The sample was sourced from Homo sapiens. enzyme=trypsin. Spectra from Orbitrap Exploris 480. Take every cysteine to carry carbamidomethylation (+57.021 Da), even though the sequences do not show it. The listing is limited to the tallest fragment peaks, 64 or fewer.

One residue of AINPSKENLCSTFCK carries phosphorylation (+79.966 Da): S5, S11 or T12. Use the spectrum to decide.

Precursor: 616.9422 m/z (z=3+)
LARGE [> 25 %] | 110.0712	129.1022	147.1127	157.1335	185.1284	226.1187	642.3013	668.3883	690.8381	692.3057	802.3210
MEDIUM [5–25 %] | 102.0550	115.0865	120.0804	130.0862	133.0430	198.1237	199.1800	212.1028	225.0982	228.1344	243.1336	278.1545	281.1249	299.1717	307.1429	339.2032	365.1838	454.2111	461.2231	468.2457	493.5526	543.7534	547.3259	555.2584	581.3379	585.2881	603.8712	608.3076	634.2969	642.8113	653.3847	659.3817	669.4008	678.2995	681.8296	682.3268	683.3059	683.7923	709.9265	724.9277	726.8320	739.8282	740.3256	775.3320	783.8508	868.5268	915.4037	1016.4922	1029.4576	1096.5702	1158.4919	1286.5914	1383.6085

It sits on S5: AINPS(ph)KENLCSTFCK. S5 fits y6 at 802.3210, y8 at 1029.4576 and y9 at 1158.4919; the alternative, S11, fails to. When tested against y6 at 802.3210, y8 at 1029.4576 and y9 at 1158.4919, the placement at S5 holds and the placement at T12 does not.

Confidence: fairly high
Fragment ions:
ion	m/z
a2	157.1335
y1-H2O	129.1022
b2	185.1284
y1	147.1127
y6	802.3210
y2	307.1429
immonium C(cam)	133.0430
y1-NH3	130.0862
y8	1029.4576
immonium E	102.0550
y12-H3PO4²⁺	726.8320
b3	299.1717
y9	1158.4919
y3	454.2111
immonium F	120.0804
y13-H3PO4²⁺	783.8508
y7	915.4037
y4	555.2584
y10	1286.5914